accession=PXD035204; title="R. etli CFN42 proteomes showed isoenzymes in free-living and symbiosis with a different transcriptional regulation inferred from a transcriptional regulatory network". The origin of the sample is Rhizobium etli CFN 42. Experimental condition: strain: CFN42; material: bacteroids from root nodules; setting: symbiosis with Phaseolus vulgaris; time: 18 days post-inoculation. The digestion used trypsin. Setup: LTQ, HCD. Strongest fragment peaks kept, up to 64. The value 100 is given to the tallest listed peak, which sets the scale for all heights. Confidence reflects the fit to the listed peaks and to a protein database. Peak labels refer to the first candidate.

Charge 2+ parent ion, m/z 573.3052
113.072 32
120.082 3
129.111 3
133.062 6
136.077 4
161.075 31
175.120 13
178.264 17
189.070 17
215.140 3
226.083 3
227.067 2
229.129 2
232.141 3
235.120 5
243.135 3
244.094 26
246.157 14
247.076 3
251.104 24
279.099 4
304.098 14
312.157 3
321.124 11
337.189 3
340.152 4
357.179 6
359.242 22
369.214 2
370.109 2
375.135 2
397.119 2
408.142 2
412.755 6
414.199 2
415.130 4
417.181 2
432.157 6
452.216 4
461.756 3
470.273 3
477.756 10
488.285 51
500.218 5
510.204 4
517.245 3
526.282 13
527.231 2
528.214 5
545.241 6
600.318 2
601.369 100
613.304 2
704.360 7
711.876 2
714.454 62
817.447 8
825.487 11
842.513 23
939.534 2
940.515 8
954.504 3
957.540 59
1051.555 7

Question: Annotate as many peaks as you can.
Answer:
175.120  y1
246.157  y2
359.242  y3
488.285  y4
601.369  y5
714.454  y6
842.513  y7
957.540  y8
189.070  b2
304.098  b3
432.157  b4
545.241  b5
229.129  y2-NH3
470.273  y4-H2O
825.487  y7-NH3
412.755  y7-H2O(2+)
939.534  y8-H2O
940.515  y8-NH3
415.130  b4-NH3
527.231  b5-H2O
528.214  b5-NH3
161.075  a2
517.245  a5
215.140  internal LE-CO
243.135  internal LE
244.094  internal DQ
247.076  internal MD
357.179  internal DQL
375.135  internal MDQ

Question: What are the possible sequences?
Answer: GMDQLLELAR (confident, 99%)

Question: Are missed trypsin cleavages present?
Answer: Count: 0.